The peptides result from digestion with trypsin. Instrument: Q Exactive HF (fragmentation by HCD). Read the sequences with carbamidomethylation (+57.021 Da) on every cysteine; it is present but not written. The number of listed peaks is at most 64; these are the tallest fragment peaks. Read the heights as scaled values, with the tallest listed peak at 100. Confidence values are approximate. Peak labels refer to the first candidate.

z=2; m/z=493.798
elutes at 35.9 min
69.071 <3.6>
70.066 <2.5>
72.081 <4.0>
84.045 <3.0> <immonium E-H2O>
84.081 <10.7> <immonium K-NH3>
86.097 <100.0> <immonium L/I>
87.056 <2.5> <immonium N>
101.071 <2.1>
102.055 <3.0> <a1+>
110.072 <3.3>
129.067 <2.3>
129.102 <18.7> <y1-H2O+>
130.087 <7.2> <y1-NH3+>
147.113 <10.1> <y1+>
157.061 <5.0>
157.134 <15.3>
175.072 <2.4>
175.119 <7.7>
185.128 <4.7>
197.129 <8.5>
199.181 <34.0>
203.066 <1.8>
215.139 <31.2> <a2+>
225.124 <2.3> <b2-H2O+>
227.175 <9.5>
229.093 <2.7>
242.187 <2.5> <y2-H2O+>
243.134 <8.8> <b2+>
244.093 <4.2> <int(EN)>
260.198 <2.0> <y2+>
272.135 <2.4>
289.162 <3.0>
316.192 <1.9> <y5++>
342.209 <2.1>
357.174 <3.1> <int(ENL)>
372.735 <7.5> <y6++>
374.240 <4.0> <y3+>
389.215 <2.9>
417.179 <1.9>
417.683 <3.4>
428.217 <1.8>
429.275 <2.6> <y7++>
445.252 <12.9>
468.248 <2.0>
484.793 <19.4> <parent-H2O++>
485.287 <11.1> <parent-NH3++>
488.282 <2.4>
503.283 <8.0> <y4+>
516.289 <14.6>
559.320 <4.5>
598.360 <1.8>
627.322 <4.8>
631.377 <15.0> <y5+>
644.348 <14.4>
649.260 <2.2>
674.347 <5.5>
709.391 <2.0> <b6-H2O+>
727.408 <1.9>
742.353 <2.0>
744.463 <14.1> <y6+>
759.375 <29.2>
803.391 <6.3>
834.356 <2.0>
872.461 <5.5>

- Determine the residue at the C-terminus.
  That is lysine (K).

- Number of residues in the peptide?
  It has 8 residues.

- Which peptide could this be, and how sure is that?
  1) EIIKENLK (very high)
Probably mixed in: ILDQAGVNR (2+, m/z 493.27): 175.12 [y1+]; 227.18 [b2+]; 289.16 [y2+]; 445.25 [y4+]; 516.29 [y5+]; 644.35 [y6+]; 759.38 [y7+]; 872.46 [y8+]